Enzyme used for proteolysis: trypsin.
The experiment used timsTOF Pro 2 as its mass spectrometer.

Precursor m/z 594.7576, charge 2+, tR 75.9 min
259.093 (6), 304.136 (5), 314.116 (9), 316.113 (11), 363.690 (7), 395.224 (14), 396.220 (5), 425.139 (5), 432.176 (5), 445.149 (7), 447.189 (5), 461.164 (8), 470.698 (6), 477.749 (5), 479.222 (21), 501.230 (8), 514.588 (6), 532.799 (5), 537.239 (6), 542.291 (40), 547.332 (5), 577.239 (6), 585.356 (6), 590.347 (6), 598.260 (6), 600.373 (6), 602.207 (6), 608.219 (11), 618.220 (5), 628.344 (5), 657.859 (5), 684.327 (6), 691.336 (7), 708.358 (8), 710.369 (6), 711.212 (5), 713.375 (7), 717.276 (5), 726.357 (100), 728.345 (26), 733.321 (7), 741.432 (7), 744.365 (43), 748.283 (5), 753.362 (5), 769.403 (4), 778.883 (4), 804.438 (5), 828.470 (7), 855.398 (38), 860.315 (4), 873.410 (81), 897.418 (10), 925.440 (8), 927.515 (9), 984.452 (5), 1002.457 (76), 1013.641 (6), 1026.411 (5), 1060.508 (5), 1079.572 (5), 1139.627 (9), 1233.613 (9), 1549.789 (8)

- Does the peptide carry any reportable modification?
  Reportable modification: yes; oxidation on W5.

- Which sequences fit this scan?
  DAEEW(ox)FFTK
Confidence: 90%

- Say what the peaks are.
  - y(5)-H2O, 726.357
- y(6), 873.410
- y(7), 1002.457
- y(5), 744.365
- y(4), 542.291
- y(6)-H2O, 855.398
- y(3), 395.224
- b(3), 316.113
- int EEW(ox), 461.164
- y(5)-H2O^2+, 363.690
- b(4), 445.149
- y(8)^2+, 537.239
- int W(ox)FFT, 598.260
- y(7)-H2O, 984.452